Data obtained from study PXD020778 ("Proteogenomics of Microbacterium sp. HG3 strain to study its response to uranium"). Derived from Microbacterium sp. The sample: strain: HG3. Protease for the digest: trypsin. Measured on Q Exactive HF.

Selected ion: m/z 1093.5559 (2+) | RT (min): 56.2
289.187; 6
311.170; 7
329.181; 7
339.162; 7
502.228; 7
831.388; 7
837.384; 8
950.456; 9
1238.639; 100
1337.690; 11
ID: EAGVYSEIVPHTATAEEIAAK
ID confidence: tentative, 60%
Observed mass: 2185.097 Da
What each peak is:
289.19  y3
339.16  b4-H2O
502.23  b5-H2O
831.39  b8-H2O
1238.64  y12
1337.69  y13